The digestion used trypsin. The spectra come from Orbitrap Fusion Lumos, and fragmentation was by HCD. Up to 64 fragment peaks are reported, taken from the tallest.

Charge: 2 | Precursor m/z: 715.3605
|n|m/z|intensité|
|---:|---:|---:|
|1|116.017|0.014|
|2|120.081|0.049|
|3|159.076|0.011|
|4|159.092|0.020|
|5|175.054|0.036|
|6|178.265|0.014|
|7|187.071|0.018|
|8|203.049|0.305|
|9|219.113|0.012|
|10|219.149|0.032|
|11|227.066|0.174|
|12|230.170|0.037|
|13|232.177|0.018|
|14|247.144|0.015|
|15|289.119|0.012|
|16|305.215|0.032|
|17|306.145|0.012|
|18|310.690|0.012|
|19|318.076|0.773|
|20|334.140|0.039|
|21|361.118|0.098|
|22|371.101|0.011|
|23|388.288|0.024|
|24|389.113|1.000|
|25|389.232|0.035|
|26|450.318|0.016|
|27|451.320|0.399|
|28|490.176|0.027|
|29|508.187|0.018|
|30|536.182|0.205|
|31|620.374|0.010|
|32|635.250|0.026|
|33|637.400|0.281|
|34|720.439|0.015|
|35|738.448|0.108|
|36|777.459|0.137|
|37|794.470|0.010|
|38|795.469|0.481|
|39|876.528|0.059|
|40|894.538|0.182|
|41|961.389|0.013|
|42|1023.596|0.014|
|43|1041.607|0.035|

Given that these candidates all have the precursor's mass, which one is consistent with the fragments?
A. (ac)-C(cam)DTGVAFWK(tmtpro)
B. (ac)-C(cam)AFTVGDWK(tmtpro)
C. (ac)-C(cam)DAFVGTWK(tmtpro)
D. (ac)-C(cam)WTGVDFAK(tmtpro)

C fits best. The b and y ion matches total 4 for A, 3 for B, 11 for C and 4 for D.

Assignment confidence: 99%
Matched peaks:
451.320  y1
637.400  y2
738.448  y3
795.469  y4
894.538  y5
1041.607  y6
203.049  b1
318.076  b2
389.113  b3
536.182  b4
635.250  b5
620.374  y2-NH3
720.439  y3-H2O
777.459  y4-H2O
389.232  y4-H2O++
876.528  y5-H2O
1023.596  y6-H2O
371.101  b3-H2O
961.389  b8-H2O
175.054  a1
361.118  a3
508.187  a4
159.076  internal-GT
187.071  internal-DA
219.113  internal-AF
219.149  internal-FV-CO
247.144  internal-FV
334.140  internal-DAF
120.081  immonium F
159.092  immonium W
305.215  tag ion